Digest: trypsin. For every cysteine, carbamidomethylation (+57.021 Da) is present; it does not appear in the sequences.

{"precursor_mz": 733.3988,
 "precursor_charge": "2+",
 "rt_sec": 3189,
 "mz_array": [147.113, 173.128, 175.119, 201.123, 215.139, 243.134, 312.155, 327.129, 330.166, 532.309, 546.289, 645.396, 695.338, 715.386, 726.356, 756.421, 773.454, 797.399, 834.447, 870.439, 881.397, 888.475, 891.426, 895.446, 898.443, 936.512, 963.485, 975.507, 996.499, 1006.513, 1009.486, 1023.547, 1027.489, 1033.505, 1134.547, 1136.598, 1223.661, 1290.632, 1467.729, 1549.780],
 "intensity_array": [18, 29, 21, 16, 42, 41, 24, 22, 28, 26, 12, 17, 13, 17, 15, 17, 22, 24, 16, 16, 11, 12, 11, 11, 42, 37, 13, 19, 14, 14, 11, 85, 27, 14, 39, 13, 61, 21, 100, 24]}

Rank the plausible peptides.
{"LESLSYQLSGLQK": "99%"}

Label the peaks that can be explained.
y9 at 1023.547, y11 at 1223.661, a2 at 215.139, b2 at 243.134, y8 at 936.512, internal-SL-CO at 173.128, b3 at 330.166, y5 at 532.309, b3-H2O at 312.155, y7 at 773.454, y1 at 147.113, y6 at 645.396, y7-NH3 at 756.421, internal-SL at 201.123, y9-NH3 at 1006.513
Another precursor seems to contribute: VPVAVQGEDTVQSLTQGDGVAK (3+), giving y6 at 546.289, y9 at 888.475, b9 at 895.446, y10 at 975.507, b10 at 996.499